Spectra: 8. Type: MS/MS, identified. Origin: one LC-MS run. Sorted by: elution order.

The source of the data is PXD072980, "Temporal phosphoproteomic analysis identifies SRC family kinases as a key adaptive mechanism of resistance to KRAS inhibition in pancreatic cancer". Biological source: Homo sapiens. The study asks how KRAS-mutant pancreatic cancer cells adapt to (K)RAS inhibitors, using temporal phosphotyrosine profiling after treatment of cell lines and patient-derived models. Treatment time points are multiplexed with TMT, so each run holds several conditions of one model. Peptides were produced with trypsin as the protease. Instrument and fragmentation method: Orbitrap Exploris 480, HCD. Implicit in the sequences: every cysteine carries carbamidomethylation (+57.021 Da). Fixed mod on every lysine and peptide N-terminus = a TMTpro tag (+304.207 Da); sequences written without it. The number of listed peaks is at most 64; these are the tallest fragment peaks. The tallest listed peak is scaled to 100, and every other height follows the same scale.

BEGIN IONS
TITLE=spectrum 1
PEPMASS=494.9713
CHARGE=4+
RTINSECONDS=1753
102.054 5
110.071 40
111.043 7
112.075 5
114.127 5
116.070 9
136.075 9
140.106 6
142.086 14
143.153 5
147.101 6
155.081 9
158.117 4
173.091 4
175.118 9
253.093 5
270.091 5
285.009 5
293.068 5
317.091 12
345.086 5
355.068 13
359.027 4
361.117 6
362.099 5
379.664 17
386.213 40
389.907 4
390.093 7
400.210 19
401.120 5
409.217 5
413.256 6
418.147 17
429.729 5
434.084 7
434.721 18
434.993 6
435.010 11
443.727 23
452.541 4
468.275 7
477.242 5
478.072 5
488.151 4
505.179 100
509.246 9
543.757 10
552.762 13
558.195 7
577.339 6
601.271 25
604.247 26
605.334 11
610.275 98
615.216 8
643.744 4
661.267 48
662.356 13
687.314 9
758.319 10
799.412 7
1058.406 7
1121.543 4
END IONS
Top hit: YHGHSMSDPGVSY(ph)R
Confidence: very high, 99%
Calculated mass: 1975.8573 Da
Precursor error: -0.6 ppm
Identified fragments:
505.179	y3+
610.275	b8++
661.267	y5+
110.071	immonium H
604.247	y4+
601.271	b8-H2O++
443.727	b5++
400.210	b4++
434.721	b5-H2O++
379.664	y6++
418.147	y2+
662.356	b3+
552.762	b7++
605.334	b2+
758.319	y6+
543.757	b7-H2O++
175.118	y1+
687.314	b10++
155.081	internal PG
136.075	immonium Y
509.246	b6++
799.412	b4+
468.275	b1+
577.339	a2+
253.093	y3++
401.120	y2-NH3+
488.151	y3-NH3+

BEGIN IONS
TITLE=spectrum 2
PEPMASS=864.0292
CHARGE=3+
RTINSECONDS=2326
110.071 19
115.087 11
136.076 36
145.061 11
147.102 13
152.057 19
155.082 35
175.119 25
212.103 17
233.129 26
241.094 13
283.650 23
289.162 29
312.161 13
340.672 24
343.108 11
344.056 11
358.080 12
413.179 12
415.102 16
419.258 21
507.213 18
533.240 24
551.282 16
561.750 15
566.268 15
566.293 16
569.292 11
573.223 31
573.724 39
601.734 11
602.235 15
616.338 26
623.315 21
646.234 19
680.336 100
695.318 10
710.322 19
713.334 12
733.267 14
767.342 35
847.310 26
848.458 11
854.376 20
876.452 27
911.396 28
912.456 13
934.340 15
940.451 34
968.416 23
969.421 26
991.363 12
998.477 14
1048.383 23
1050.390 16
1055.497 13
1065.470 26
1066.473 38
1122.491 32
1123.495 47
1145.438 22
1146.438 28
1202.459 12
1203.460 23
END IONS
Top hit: NM(ox)GGPYGGGNYGPGGSGGSGGY(ph)GGR
Confidence: high, 85%
Competing matches: NM(ox)GGPYGGGNY(ph)GPGGSGGSGGYGGR - very low, 10%
The fragments leave the site open.
Calculated mass: 2589.0665 Da
Precursor error: -0.3 ppm
Source protein: Heterogeneous nuclear ribonucleoproteins A2/B1 (HNRNPA2B1, P22626)
Position in protein: 326-350
Identified fragments, taking the likeliest candidate:
680.336	b4+
573.724	y13++ iso1
136.076	immonium Y
940.451	b6+
573.223	y13++
289.162	y3+
1146.438	y13+ iso1
876.452	b6-CH4SO+
847.310	y9+
616.338	b4-CH4SO+
175.119	y1+
1048.383	y12+
1145.438	y13+
623.315	b3+
419.258	b1+
646.234	y6+
212.103	internal GGP
415.102	internal GGY(ph)G
566.293	b2+
602.235	y14++ iso1
934.340	y10+
733.267	y7+
912.456	a6+
413.179	internal PGGSGG
991.363	y11+
1202.459	y14+
358.080	internal GGY(ph)
601.734	y14++

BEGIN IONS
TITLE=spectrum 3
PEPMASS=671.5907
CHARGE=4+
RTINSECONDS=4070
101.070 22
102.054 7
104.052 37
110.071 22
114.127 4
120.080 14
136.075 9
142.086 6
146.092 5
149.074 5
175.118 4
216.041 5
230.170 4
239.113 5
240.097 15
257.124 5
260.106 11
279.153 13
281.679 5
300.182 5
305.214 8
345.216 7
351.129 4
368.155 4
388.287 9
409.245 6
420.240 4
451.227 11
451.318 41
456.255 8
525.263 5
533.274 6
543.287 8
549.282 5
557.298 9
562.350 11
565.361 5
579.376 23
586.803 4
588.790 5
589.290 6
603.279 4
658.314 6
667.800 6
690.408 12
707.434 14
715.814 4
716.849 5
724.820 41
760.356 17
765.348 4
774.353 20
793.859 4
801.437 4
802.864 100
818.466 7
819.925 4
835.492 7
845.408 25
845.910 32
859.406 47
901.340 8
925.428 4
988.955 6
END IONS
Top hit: EDSARVY(ph)ENVGLMQQQK
Confidence: very high, 98%
Calculated mass: 2682.3334 Da
Precursor error: +0.1 ppm
Source protein: Tyrosine-protein phosphatase non-receptor type 11 (PTPN11, Q06124)
Position in protein: 574-590
Identified fragments:
802.864	b11++
859.406	b12++
724.820	b9++
451.318	y1+
104.052	immonium M
579.376	y2+
101.070	immonium Q
774.353	b10++
707.434	y3+
690.408	y3-NH3+
562.350	y2-NH3+
260.106	internal MQ
136.075	immonium Y
305.214	whole tag
818.466	y4-NH3+
102.054	immonium E
835.492	y4+
988.955	b14++
667.800	b8++
281.679	y2-NH3++
216.041	immonium Y(ph)
549.282	b2+
257.124	internal QQ
765.348	b10-H2O++
715.814	b9-H2O++
603.279	b7++
793.859	b11-H2O++

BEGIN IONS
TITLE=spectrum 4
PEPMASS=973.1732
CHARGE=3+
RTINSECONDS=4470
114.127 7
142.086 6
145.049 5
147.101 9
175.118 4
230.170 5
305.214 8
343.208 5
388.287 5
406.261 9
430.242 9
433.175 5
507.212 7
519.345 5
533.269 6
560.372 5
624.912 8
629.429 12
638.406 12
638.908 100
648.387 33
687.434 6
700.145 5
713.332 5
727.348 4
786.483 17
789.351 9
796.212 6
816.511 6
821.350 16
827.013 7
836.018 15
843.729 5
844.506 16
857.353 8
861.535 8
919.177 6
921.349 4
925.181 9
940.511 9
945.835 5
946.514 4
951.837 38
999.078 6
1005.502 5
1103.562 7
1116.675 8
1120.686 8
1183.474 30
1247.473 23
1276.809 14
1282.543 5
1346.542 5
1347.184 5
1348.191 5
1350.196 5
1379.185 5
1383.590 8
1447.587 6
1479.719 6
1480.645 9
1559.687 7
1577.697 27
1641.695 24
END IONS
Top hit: TLEPVKPPTVPNDY(ph)M(ox)TSPAR
Confidence: very high, 99%
Calculated mass: 2916.4953 Da
Precursor error: +0.8 ppm
Source protein: Abl interactor 1 (ABI1, Q8IZP0)
Position in protein: 200-219
Identified fragments:
638.908	b6++
951.837	prec-CH4SO+++
648.387	b3+
1183.474	y10-CH4SO+
1577.697	y14-CH4SO+
1641.695	y14+
1247.473	y10+
786.483	b9++
844.506	b5+
821.350	y14++
836.018	b10++
1276.809	b6+
629.429	internal PVK
1480.645	y13-CH4SO+
940.511	prec-H3PO4+++
789.351	y14-CH4SO++
430.242	y4+
406.261	b1+
1383.590	y12-CH4SO+
305.214	whole tag
857.353	y7-CH4SO+
827.013	b10-H2O++
1447.587	y12+
816.511	a5+
999.078	b13++
687.434	b7++
433.175	internal M(ox)TSP
519.345	b2+
1282.543	y11-CH4SO+
1346.542	y11+
343.208	y3+
921.349	y7+
175.118	y1+

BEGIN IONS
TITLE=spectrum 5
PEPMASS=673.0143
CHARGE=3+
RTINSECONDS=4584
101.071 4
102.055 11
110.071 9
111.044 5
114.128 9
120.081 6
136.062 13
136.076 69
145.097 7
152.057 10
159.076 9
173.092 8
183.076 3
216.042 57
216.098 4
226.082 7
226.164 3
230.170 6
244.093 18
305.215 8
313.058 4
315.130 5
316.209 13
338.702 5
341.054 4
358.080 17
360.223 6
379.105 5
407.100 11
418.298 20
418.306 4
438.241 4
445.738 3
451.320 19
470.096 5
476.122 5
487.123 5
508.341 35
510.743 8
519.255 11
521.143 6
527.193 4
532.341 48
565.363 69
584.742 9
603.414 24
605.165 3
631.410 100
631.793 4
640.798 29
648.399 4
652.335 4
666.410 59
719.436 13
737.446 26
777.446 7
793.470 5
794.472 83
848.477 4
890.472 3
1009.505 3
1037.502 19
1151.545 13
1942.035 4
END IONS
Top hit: INVYY(ph)NEATGGK
Confidence: very high, 99%
Calculated mass: 2016.0215 Da
Precursor error: -0.2 ppm
Source protein: Tubulin beta-4B chain (TUBB4B, P68371)
Position in protein: 47-58
Identified fragments:
631.410	b3+
794.472	b4+
565.363	y3+
136.076	immonium Y
666.410	y4+
216.042	immonium Y(ph)
532.341	b2+
508.341	y2+
737.446	y5+
603.414	a3+
418.298	b1+
451.320	y1+
1037.502	b5+
244.093	internal NE
358.080	internal Y(ph)N
1151.545	b6+
719.436	y5-H2O+
407.100	internal YY(ph)
102.055	immonium E
159.076	internal TG
173.092	internal AT
305.215	whole tag
145.097	internal AT-CO
777.446	b4-NH3+
226.082	internal NE-H2O
360.223	y5-H2O++
521.143	internal YY(ph)N
379.105	internal YY(ph)-CO
487.123	internal Y(ph)NE
315.130	internal NEA
848.477	y6-H2O+
648.399	y4-H2O+
216.098	internal TGG
1009.505	a5+
226.164	y1++

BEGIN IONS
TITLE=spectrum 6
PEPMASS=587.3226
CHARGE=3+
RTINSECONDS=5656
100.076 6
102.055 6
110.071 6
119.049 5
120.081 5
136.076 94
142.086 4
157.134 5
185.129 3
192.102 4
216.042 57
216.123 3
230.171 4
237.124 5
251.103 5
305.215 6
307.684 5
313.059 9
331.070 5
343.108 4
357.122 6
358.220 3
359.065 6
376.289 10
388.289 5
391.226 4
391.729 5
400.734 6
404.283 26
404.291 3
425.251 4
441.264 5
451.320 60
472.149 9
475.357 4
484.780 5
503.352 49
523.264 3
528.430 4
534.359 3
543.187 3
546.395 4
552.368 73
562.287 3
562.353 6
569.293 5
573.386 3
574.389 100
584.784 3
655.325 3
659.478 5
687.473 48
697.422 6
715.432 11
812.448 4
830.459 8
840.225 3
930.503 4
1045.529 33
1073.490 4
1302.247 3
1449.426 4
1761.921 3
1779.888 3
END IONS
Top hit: VVAIY(ph)DYTK
Confidence: very high, 99%
Calculated mass: 1758.9454 Da
Precursor error: +0.3 ppm
Identified fragments:
574.389	b3+
136.076	immonium Y
552.368	y2+
451.320	y1+
216.042	immonium Y(ph)
503.352	b2+
687.473	b4+
1045.529	b6+
404.283	b1+
715.432	y3+
376.289	a1+
472.149	internal IY(ph)D
830.459	y4+
305.215	whole tag
357.122	internal IY(ph)
359.065	internal Y(ph)D
697.422	y3-H2O+
659.478	a4+
331.070	internal Y(ph)D-CO
157.134	internal AI-CO
1073.490	y5+
812.448	y4-H2O+
475.357	a2+
546.395	a3+
930.503	b5+
543.187	internal AIY(ph)D
358.220	y3++
584.784	y6-H2O++
185.129	internal AI
534.359	y2-H2O+

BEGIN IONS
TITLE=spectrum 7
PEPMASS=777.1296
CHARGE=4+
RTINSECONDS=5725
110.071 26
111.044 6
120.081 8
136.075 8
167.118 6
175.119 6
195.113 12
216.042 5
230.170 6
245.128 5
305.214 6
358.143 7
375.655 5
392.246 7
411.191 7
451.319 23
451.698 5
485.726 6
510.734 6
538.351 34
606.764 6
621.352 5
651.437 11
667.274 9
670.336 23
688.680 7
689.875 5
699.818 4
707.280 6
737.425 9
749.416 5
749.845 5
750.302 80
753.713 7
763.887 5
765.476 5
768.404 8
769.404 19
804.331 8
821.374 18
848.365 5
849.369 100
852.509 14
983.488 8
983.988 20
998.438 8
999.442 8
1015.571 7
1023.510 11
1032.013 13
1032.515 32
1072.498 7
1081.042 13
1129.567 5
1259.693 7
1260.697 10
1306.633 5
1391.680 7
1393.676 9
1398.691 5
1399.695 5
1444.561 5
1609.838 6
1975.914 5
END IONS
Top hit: SY(ph)DVPPPPMEPDHPFYSNISK
Confidence: very high, 99%
Calculated mass: 3104.4852 Da
Precursor error: +1.3 ppm
Identified fragments:
849.369	b4+
750.302	b3+
538.351	y2+
110.071	immonium H
451.319	y1+
821.374	a4+
852.509	y5+
1032.013	y15++
195.113	internal PP
651.437	y3+
1260.697	y8+ iso1
667.274	internal PPMEPD
136.075	immonium Y
983.488	y14++
120.081	immonium F
1259.693	y8+
1015.571	y6+
392.246	b1+
358.143	internal PME
707.280	internal PMEPDH
305.214	whole tag
167.118	internal PP-CO
245.128	internal PF
765.476	y4+
216.042	immonium Y(ph)
689.875	y9-H2O++

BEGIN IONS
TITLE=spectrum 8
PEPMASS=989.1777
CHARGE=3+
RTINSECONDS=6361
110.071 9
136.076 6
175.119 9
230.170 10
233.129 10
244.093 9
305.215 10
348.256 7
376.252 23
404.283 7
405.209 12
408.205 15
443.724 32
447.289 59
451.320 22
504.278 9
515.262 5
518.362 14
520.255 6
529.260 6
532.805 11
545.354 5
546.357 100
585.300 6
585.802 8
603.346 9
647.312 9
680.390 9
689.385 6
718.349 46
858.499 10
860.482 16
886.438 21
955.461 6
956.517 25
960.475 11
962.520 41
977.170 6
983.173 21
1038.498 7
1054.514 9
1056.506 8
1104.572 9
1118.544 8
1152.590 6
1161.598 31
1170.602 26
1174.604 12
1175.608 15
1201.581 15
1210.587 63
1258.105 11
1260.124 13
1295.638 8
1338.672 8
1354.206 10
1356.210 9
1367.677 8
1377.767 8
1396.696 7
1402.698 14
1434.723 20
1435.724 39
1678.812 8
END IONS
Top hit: AAVPSGASTGIY(ph)EALELRDNDK
Confidence: high, 90%
Calculated mass: 2964.5091 Da
Precursor error: +0.7 ppm
Source protein: Alpha-enolase (ENO1, P06733)
Position in protein: 33-54
Identified fragments:
546.357	b3+
1210.587	y19++
447.289	b2+
956.517	prec-H3PO4+++
376.252	b1+
451.320	y1+
983.173	prec-H2O+++
1201.581	y19-H2O++
518.362	a3+
1260.124	y20++
1258.105	b21++
960.475	y13++
532.805	y6++
858.499	b7+
305.215	whole tag
680.390	y3+
1054.514	y15++
1377.767	y9+
1295.638	y21++
1118.544	y17++
348.256	a1+
689.385	y9++
136.076	immonium Y